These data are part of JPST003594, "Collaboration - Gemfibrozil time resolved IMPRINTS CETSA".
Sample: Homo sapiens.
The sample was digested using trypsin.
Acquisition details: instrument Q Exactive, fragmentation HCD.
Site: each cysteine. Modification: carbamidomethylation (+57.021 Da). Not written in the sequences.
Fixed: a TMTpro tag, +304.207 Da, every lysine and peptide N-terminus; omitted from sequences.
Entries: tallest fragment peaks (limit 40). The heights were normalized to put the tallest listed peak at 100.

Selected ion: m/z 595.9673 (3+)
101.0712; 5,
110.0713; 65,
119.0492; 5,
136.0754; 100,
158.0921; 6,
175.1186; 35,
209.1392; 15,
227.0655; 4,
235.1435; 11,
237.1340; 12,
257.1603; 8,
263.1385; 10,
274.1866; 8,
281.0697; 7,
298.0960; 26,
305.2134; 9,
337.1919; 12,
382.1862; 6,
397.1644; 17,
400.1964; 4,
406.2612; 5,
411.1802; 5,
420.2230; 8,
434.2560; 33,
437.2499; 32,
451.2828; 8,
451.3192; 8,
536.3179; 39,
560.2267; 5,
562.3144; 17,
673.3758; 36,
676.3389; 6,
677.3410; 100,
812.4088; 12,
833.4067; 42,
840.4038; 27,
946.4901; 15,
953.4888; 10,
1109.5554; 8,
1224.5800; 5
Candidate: EQDYLCHVYVR
Probability: 99%
Runners-up: -
PTMs: only the fixed ones; Elemental formula: C73[13C]7H121N19[15N]2O23S; Calculated mass: 1784.8840 Da; Precursor mass error: -2.2 ppm; Bonds covered: 10 of 10; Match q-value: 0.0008; From protein: Synaptobrevin homolog YKT6 (YKT6, O15498); Location: 61-71; Species: Homo sapiens; Precursor neutral mass: 1784.880 Da; Stretches of unproven order: none
Fragment assignments: {"y1": 175.1186, "y2": 274.1866, "y3": 437.2499, "y4": 536.3179, "y5": 673.3758, "y5^2+": 337.1919, "y6": 833.4067, "y7": 946.4901, "y8": 1109.5554, "y9": 1224.5800, "b1": 434.2560, "b2": 562.3144, "b3": 677.3410, "b4": 840.4038, "b5": 953.4888, "y1-NH3": 158.0921, "y2-NH3": 257.1603, "y3-NH3": 420.2230, "a1": 406.2612, "a4": 812.4088, "internal HV-CO": 209.1392, "internal VY-CO": 235.1435, "internal HV": 237.1340, "internal VY": 263.1385, "internal CH": 298.0960, "internal CHV": 397.1644, "internal HVY": 400.1964, "internal LCH": 411.1802, "internal CHVY": 560.2267, "Q immonium": 101.0712, "H immonium": 110.0713, "Y immonium": 136.0754, "cleaved tag": 305.2134}